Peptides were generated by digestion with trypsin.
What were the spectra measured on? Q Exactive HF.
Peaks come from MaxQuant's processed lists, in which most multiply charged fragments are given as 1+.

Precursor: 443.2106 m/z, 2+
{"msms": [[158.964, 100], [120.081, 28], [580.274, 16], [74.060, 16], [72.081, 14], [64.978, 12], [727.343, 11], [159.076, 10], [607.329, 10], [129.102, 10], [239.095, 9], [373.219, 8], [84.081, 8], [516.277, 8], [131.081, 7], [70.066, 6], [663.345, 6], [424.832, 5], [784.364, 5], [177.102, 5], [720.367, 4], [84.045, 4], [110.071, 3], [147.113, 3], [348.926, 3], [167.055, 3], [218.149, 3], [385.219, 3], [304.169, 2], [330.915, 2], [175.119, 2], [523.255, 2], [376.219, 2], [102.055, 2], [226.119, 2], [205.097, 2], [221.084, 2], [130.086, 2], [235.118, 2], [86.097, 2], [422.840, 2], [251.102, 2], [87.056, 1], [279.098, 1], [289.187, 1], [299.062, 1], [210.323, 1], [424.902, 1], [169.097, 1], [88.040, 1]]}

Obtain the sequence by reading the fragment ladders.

Precursor (2+) at m/z 443.2106: neutral mass 884.407 Da.

y series, C-terminal end first, starting from the mass of water plus a proton (19.018):
y1 147.113: +128.095 = K
y2 218.149: +71.036 = A
y3 289.187: +71.038 = A
y4 376.219: +87.032 = S
y5 523.255: +147.036 = M(+15.99)
y6 580.274: +57.019 = G
y7 727.343: +147.069 = F
y8 784.364: +57.021 = G
From the last y ion up to MH+: 101.05 = T

The peptide matched here is TGFGM(ox)SAAK; its mass is calculated as 884.406 Da.

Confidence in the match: firm
Fragment matches: 74.06 is a1 | 84.08 is imm K-17 | 120.08 is imm F | 129.10 is y1-18 | 130.09 is y1-17 | 131.08 is a2 | 147.11 is y1 | 159.08 is b2 | 218.15 is y2 | 289.19 is y3 | 376.22 is y4 | 516.28 is y6-64 | 523.26 is y5 | 580.27 is y6 | 663.35 is y7-64 | 720.37 is y8-64 | 727.34 is y7 | 784.36 is y8